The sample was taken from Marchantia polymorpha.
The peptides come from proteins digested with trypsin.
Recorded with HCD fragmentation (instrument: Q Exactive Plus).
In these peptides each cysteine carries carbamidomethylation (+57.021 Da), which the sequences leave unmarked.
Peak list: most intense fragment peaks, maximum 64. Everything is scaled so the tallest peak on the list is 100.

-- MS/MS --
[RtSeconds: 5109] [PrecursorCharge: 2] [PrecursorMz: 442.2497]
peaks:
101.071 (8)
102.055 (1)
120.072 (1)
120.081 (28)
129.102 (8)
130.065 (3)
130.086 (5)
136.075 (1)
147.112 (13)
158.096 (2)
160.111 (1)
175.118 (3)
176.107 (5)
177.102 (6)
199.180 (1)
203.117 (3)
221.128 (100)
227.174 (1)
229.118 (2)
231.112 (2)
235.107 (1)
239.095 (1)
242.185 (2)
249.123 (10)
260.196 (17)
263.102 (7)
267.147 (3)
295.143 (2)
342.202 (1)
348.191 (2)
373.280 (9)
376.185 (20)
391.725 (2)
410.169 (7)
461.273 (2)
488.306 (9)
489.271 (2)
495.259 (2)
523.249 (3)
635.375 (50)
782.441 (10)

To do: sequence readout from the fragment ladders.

The neutral mass is 882.485 Da for the 2+ precursor at m/z 442.2497.

Stepping through the y ions from the C-terminus, beginning from water plus a proton (19.018):
y1 147.112: +128.094 = K
y2 260.196: +113.084 = L/I
y3 373.280: +113.084 = L/I
y4 488.306: +115.026 = D
y5 635.375: +147.069 = F
y6 782.441: +147.066 = F
From the last y ion to the whole peptide (MH+): 101.05 = T

Peptide matched to the spectrum: TFFDILK, computed mass 882.485 Da. Telling L from I takes more than these masses.

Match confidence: 0.99
Fragment annotation: 147.112: y1; 260.196: y2; 373.280: y3; 488.306: y4; 635.375: y5; 782.441: y6; 391.725: y6²⁺; 249.123: b2; 129.102: y1-H2O; 130.086: y1-NH3; 242.185: y2-H2O; 231.112: b2-H2O; 221.128: a2; 199.180: int(IL-CO); 227.174: int(IL); 229.118: int(DI); 235.107: int(FD-CO); 263.102: int(FD); 267.147: int(FF-CO); 295.143: int(FF); 342.202: int(DIL); 376.185: int(FDI); 410.169: int(FFD); 489.271: int(FDIL); 120.081: F immonium